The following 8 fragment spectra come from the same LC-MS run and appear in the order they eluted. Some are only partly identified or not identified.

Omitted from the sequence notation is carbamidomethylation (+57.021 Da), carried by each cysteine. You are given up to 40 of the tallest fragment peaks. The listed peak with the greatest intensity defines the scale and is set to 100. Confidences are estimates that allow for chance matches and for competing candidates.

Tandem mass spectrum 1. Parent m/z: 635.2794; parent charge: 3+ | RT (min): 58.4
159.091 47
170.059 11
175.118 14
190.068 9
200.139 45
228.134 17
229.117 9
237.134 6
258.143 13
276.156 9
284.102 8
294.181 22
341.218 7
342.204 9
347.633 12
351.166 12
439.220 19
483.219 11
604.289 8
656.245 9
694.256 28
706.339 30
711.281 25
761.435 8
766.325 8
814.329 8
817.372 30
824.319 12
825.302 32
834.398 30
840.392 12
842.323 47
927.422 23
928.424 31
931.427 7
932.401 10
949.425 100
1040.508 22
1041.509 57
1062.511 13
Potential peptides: unidentified
Measured neutral mass: 1902.816 Da

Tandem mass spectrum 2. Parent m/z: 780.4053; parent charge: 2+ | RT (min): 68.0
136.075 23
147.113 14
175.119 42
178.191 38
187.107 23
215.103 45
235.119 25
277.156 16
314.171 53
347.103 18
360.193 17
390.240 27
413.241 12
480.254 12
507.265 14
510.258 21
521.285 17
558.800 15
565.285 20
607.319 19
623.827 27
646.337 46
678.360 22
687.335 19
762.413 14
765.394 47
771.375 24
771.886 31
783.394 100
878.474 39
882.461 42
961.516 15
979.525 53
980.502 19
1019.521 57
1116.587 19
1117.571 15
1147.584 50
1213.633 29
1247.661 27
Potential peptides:
* DVVVQHVHFD(-18.01)GLGR (confidence 0.85)
Theoretical neutral mass: 1558.8005 Da
Share of listed intensity explained: 48%
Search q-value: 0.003
Organism: Homo sapiens
Measured neutral mass: 1558.796 Da
Peak annotations: [(783.394, "y7"), (1019.521, "y9"), (314.171, "b3"), (1147.584, "y10"), (646.337, "y6"), (215.103, "b2"), (882.461, "y8"), (175.119, "y1"), (623.827, "y11 2+"), (187.107, "a2"), (678.360, "b6"), (510.258, "y9 2+"), (565.285, "y10-H2O 2+"), (413.241, "b4")]

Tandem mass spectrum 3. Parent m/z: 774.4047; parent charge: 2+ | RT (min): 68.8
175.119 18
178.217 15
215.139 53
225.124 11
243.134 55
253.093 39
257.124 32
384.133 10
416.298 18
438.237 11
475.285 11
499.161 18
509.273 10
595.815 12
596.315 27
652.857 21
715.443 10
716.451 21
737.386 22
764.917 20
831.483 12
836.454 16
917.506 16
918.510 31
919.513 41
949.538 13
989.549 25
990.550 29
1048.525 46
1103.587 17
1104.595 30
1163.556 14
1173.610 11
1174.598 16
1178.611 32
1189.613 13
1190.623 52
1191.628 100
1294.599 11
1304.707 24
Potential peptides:
* AANLN(+0.98)NLVVEAYQK (confidence 0.45)
* AANLNN(+0.98)LVVEAYQK (confidence 0.45)
Localization is not certain.
Organism: Homo sapiens
Measured neutral mass: 1546.795 Da
Peak annotations (top candidate): [(1178.611, "y10"), (257.124, "b3"), (737.386, "y6"), (836.454, "y7"), (949.538, "y8"), (438.237, "y3"), (509.273, "y4")]

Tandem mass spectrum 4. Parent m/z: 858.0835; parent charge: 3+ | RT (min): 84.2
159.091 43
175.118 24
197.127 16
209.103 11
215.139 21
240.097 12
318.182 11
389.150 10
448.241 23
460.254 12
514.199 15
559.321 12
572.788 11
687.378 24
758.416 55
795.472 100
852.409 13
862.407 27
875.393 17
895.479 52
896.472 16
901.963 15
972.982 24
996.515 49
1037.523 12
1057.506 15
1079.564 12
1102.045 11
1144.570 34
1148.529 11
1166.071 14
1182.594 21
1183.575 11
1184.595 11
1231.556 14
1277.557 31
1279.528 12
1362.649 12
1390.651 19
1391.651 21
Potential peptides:
* IYS(+27.99)RPDDSVSELWTHAQVVGER (confidence 0.50)
* (+27.99)-IYSRPDDSVSELWTHAQVVGER (confidence 0.30)
Localization is not certain.
Measured neutral mass: 2571.229 Da
Peak annotations (top candidate): [(758.416, "y7"), (895.479, "y8"), (996.515, "y9"), (159.091, "immonium W"), (1277.557, "b11"), (175.118, "y1"), (687.378, "y6"), (448.241, "y8 2+"), (1182.594, "y10"), (1391.651, "b12 iso1"), (1390.651, "b12"), (875.393, "b7"), (852.409, "p-NH3 3+"), (460.254, "y4"), (559.321, "y5"), (1362.649, "a12"), (209.103, "int(HA)"), (1148.529, "b10")]

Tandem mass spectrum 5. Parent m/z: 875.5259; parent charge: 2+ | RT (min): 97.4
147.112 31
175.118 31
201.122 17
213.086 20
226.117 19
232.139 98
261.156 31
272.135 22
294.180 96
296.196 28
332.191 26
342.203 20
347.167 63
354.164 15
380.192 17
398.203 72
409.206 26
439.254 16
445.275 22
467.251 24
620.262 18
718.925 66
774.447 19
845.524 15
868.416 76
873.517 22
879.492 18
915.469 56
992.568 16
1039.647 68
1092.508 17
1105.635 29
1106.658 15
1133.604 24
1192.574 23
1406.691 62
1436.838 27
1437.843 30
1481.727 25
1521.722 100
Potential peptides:
* LSLPN(+0.98)GKPVSVVLLANK (confidence 0.80)
Measured neutral mass: 1749.037 Da
Peak annotations: [(398.203, "int(PN(+0.98)GK)"), (1039.647, "y10"), (718.925, "y14 2+"), (147.112, "y1"), (261.156, "y2"), (1437.843, "y14 iso1"), (296.196, "b3-H2O"), (1436.838, "y14"), (332.191, "y3"), (445.275, "y4"), (201.122, "b2")]

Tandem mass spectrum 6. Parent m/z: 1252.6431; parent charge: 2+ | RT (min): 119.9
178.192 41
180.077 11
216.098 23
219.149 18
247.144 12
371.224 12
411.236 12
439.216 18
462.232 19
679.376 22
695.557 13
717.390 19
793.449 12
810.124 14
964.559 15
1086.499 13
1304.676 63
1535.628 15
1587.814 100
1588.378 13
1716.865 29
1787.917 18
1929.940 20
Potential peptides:
* FVSQIAAAEPWPENATLYQQLK (confidence 0.90)
Theoretical neutral mass: 2503.2747 Da
Share of listed intensity explained: 70%
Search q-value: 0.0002
Organism: Homo sapiens
Measured neutral mass: 2503.272 Da
Peak annotations: [(1587.814, "y13"), (1304.676, "y11"), (1716.865, "y14"), (216.098, "int(SQ)"), (679.376, "y5"), (1929.940, "y17"), (462.232, "b4"), (717.390, "b7"), (219.149, "a2"), (1787.917, "y15"), (964.559, "y8"), (371.224, "y3-NH3"), (247.144, "b2")]

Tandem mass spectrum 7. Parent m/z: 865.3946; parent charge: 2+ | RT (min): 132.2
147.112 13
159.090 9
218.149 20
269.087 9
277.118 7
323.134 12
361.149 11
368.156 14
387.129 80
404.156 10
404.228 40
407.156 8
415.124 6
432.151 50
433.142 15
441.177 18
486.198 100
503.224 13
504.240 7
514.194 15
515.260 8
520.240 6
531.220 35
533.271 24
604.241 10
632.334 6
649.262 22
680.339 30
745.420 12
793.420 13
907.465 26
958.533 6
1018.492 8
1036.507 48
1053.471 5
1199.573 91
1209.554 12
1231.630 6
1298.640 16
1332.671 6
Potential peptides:
* YD(-18.01)GNVYENLFEWAK (confidence 0.85)
Theoretical neutral mass: 1728.7784 Da
Share of listed intensity explained: 61%
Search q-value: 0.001
Organism: Homo sapiens
Measured neutral mass: 1728.775 Da
Peak annotations: [(1199.573, "y9"), (432.151, "b4"), (1036.507, "y8"), (404.228, "y3"), (531.220, "b5"), (680.339, "y5"), (907.465, "y7"), (533.271, "y4"), (218.149, "y2"), (1298.640, "y10"), (514.194, "b5-NH3"), (368.156, "int(D(-18.01)GNV)"), (147.112, "y1"), (793.420, "y6"), (503.224, "a5"), (404.156, "a4"), (269.087, "int(D(-18.01)GN)"), (159.090, "immonium W"), (407.156, "int(YEN)"), (515.260, "y4-H2O"), (1018.492, "y8-H2O"), (277.118, "int(FE)"), (520.240, "int(YENL)"), (415.124, "b4-NH3")]

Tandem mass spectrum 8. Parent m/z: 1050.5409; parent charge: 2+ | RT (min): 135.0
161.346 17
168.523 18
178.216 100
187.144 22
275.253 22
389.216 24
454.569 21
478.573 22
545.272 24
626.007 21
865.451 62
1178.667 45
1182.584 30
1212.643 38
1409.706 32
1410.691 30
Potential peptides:
* TLGSAFLNIMWPHEIANGK selected as M+1 (confidence 0.60)
Measured neutral mass: 2099.067 Da (M+1 peak)
Peak annotations: [(865.451, "y8"), (1409.706, "y12"), (1182.584, "y10"), (389.216, "y4"), (187.144, "a2")]

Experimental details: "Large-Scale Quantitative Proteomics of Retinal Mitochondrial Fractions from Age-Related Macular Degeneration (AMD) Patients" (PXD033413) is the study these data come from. Organism(s): Homo sapiens. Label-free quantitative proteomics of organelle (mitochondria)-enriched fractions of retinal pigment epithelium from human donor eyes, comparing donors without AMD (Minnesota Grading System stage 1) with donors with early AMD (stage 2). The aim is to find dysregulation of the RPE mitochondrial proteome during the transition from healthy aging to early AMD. enzyme=trypsin. The mass spectrometer was Orbitrap Fusion Lumos.